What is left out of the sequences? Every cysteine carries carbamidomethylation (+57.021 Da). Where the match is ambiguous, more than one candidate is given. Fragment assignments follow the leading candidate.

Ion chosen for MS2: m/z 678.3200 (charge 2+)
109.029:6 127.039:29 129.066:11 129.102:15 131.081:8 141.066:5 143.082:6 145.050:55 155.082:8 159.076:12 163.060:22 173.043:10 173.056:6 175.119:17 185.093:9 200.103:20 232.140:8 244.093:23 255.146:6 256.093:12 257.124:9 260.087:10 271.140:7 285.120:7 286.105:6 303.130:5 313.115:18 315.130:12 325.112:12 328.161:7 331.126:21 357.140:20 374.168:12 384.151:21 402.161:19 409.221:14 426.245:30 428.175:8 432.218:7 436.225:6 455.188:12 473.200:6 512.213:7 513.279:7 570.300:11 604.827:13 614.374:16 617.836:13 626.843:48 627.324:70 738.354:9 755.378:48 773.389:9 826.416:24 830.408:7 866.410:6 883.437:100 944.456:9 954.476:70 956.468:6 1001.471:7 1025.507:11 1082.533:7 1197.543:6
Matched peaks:
| m/z | ion |
|---|---|
| 175.119 | y1 |
| 426.245 | y4 |
| 513.279 | y5 |
| 570.300 | y6 |
| 627.324 | y7 |
| 755.378 | y8 |
| 826.416 | y9 |
| 883.437 | y10 |
| 954.476 | y11 |
| 1025.507 | y12 |
| 1082.533 | y13 |
| 159.076 | b2 |
| 331.126 | b4 |
| 402.161 | b5 |
| 473.200 | b6 |
| 255.146 | y2-17 |
| 409.221 | y4-17 |
| 738.354 | y8-17 |
| 866.410 | y10-17 |
| 141.066 | b2-18 |
| 256.093 | b3-18 |
| 313.115 | b4-18 |
| 384.151 | b5-18 |
| 455.188 | b6-18 |
| 512.213 | b7-18 |
| 131.081 | a2 |
| 303.130 | a4 |
| 374.168 | a5 |
| 129.066 | GA internal |
| 143.082 | AA internal |
| 155.082 | PG internal |
| 173.056 | DG internal |
| 185.093 | SP internal |
| 200.103 | AQ internal |
| 244.093 | DGA internal |
| 257.124 | GAQ internal |
| 260.087 | SDG internal |
| 271.140 | AAGA internal |
| 315.130 | DGAA internal |
| 328.161 | AGAQ internal |
Assignment: ASDGAAGAQGGSPGPR (99%)
Molecular formula: C53H86N20O22
Theoretical neutral mass: 1354.6226 Da
Precursor mass error: +2.1 ppm
Intensity explained: 68%
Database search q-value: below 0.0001
Organism: Chlamydomonas reinhardtii
Measured neutral mass: 1354.625 Da

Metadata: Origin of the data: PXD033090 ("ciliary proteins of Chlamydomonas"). In terms of species, the sample is from Chlamydomonas reinhardtii. Sample details: strain: 21gr (CC-1690, mt+); genotype: wild type; material: cilia. Enzyme: trypsin. Data were collected with HCD fragmentation on Q Exactive HF.